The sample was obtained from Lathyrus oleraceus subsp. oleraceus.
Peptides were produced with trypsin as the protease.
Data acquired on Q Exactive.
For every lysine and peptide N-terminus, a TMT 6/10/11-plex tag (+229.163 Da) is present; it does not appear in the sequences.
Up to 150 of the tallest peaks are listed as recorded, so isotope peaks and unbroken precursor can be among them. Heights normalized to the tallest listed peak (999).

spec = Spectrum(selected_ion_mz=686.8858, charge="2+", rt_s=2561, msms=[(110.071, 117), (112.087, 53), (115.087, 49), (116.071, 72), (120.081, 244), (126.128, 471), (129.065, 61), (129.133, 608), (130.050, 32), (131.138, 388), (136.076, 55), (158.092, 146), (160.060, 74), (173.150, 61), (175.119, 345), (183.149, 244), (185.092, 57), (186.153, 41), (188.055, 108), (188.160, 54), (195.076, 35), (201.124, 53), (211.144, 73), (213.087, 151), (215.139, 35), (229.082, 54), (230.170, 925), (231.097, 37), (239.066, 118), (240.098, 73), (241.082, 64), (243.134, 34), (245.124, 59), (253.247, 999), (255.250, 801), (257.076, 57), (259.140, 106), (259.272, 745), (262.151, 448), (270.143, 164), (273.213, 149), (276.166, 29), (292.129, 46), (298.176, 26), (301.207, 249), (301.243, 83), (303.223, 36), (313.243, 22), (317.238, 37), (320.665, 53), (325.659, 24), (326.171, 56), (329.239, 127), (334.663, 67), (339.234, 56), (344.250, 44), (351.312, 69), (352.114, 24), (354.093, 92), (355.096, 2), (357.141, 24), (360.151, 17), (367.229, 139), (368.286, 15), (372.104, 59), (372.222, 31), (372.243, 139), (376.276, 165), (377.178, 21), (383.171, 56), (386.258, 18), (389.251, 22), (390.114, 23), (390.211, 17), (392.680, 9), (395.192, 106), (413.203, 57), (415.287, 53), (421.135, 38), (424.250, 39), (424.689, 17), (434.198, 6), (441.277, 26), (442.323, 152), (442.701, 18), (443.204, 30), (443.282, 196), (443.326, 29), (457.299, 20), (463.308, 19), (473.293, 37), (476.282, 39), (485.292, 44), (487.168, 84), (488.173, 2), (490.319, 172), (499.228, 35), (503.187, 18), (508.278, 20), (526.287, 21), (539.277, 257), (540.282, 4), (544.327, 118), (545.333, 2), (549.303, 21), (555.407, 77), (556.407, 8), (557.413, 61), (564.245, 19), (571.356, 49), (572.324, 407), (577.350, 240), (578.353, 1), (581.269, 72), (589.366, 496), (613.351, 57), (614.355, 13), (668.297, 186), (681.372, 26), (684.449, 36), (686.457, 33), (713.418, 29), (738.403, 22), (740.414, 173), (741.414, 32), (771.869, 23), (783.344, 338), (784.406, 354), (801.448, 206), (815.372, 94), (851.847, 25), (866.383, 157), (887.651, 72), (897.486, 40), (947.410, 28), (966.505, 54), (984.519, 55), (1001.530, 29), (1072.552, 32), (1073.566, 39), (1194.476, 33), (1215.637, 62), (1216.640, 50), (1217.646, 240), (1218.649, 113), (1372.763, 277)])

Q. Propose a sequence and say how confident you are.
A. AAAEPDISITR (almost certain)

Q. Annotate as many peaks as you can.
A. imm. R-NH3 at 112.087 | tag reporter at 126.128 | tag reporter at 129.133 | tag reporter at 131.138 | y1-NH3 at 158.092 | y1 at 175.119 | tag ion at 230.170 | y2-NH3 at 259.140 | a1 at 273.213 | y2 at 276.166 | b1 at 301.207 | int(PDI) at 326.171 | a2 at 344.250 | y3-NH3 at 372.222 | b2 at 372.243 | y3 at 389.251 | int(PDIS) at 413.203 | a3 at 415.287 | b3 at 443.282 | y4 at 476.282 | int(PDISI) at 526.287 | a4 at 544.327 | a4 M+1 at 545.333 | y5-H2O at 571.356 | b4 at 572.324 | y5 at 589.366 | b6 at 784.406 | y7 at 801.448 | b7 at 897.486 | b8-H2O at 966.505 | b8 at 984.519 | y9 at 1001.530 | parent at 1372.763
Likely co-fragmented peptide: HGDEDTNNMFSGFDSR, 3+, precursor 686.63. Ions: y2 at 262.151 | y3 at 377.178 | b2 at 424.250 | b3 at 539.277 | y5 at 581.269 | y6 at 668.297 | b5 at 783.344 | y7 at 815.372